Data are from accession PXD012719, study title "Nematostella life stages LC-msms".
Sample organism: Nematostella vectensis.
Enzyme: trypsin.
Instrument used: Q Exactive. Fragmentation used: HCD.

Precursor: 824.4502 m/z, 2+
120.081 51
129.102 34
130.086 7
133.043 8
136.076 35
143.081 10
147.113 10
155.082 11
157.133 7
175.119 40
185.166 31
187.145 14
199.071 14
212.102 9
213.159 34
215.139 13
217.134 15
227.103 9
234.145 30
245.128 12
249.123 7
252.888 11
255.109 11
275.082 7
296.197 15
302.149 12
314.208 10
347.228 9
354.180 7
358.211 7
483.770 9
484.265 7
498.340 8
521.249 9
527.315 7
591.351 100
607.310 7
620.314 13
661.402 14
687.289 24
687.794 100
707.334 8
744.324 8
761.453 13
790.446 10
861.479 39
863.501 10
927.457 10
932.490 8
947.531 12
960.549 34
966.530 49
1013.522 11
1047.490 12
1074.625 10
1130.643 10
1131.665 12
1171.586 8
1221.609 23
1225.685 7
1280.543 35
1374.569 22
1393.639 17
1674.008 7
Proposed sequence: VLTLNC[Carbamidomethyl]WGIPFISK
Chance of being right: 0.99
Modified residues: carbamidomethylation on C6
Molecular formula: C78H122N18O19S
Theoretical neutral mass: 1646.8854 Da
Intensity explained: 34%
Cleavages seen: 9 of 13
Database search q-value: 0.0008
Source protein: sphingomyelin phosphodiesterase (NEMVEDRAFT_v1g239044, A7RL32)
Position in protein: 16-29
Species: Nematostella vectensis
Order not fixed by the main ion series: V1-L2, N5-C6, G8-I9, P10-F11
Matched peaks: immonium F (120.081), y1-H2O (129.102), y1-NH3 (130.086), immonium C(cam) (133.043), y1 (147.113), a2 (185.166), b2 (213.159), y2 (234.145), b3-H2O (296.197), b3 (314.208), y3 (347.228), int IPF (358.211), y5 (591.351), y7 (761.453), y8 (947.531), y10 (1221.609)